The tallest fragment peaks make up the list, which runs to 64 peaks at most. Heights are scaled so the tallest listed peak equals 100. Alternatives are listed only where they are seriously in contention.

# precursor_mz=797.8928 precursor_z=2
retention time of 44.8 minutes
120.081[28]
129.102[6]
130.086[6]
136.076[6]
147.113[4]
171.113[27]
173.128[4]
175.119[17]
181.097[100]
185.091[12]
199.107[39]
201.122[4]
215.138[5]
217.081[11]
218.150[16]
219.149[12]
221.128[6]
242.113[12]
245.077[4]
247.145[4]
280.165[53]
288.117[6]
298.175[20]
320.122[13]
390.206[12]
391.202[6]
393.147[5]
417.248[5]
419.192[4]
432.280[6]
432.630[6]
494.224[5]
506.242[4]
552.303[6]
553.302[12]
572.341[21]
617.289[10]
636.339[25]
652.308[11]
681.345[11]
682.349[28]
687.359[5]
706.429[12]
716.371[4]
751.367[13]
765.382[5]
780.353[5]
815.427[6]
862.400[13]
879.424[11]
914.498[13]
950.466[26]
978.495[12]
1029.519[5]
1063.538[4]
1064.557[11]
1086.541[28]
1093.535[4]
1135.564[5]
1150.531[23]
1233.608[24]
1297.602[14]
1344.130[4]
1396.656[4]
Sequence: PTVFGDVQDGM(+15.99)TIAK (confident, 99%)
Mods: oxidation on M11 | Theoretical neutral mass: 1593.7709 Da | Precursor error: +0.1 ppm | Bonds covered: 11 of 14 | Source protein: Aldehyde dehydrogenase, mitochondrial (ALDH2, P05091) | Residues: 400-414 | Organism: Homo sapiens | Measured neutral mass: 1593.771 Da
Interpreted peaks: imm F = 120.081, y1-18 = 129.102, y1-17 = 130.086, y1 = 147.113, a2 = 171.113, b2-18 = 181.097, b2 = 199.107, y2-17 = 201.122, int(TI) = 215.138, y2 = 218.150, int(VF-28) = 219.149, int(VF) = 247.145, b3-18 = 280.165, b3 = 298.175, int(FGD) = 320.122, int(VFGD) = 419.192, y4 = 432.280, y6-64 = 572.341, b6 = 617.289, y6 = 636.339, b7 = 716.371, y7 = 751.367, y8-64 = 815.427, y8-17 = 862.400, y8 = 879.424, y9-64 = 914.498, y9 = 978.495, y10-64 = 1029.519, y11-64 = 1086.541, y10 = 1093.535, y11 = 1150.531, y12-64 = 1233.608, y12 = 1297.602, y13 = 1396.656

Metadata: Biological source: Homo sapiens. Fragmentation was carried out by HCD.